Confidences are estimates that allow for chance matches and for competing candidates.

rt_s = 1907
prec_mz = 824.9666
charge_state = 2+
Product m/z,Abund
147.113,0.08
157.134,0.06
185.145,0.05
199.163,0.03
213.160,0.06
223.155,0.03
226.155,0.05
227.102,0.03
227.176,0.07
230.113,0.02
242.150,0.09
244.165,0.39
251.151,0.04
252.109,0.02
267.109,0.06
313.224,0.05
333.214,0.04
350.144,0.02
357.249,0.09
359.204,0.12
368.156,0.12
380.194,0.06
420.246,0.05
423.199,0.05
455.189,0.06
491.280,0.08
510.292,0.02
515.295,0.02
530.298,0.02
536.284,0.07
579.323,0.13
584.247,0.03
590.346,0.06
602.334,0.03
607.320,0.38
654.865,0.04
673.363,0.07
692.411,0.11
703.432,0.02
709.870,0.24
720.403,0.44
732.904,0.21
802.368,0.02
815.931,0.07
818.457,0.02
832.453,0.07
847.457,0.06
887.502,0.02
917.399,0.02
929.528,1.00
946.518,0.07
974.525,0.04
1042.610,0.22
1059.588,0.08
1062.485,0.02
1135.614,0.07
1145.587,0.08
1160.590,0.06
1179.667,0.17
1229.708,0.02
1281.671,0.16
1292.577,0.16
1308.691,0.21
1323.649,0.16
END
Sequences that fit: {"AIGVEHIPELVASSVK": "99%"}
Formula: C74H125N19O23
Intensity explained: 59%
Precursor neutral mass: 1647.919 Da
Assigned peaks: 929.528 (y9+), 720.403 (b7+), 607.320 (b6+), 1042.610 (y10+), 732.904 (y14++), 1308.691 (y12+), 1179.667 (y11+), 579.323 (a6+), 692.411 (a7+), 242.150 (b3+), 491.280 (y5+), 1059.588 (b10+), 147.113 (y1+), 380.194 (int(EHI)), 590.346 (y6+), 157.134 (a2+), 213.160 (int(LV)), 267.109 (int(EH)), 420.246 (y4+), 423.199 (int(GVEH)), 251.151 (int(HI)), 333.214 (y3+), 654.865 (y12++), 223.155 (int(HI-CO)), 227.102 (int(PE)), 530.298 (b10++), 703.432 (y7+), 1229.708 (b12+), 510.292 (int(PELVA))

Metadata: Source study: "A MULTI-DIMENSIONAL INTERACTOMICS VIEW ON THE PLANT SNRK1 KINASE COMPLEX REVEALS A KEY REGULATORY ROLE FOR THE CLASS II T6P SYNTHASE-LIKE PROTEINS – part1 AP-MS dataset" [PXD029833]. This sample is of Arabidopsis thaliana origin. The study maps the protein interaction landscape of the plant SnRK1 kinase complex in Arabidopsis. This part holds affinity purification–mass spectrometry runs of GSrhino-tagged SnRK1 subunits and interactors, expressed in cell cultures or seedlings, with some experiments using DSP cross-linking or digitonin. Proteins were cut into peptides with trypsin.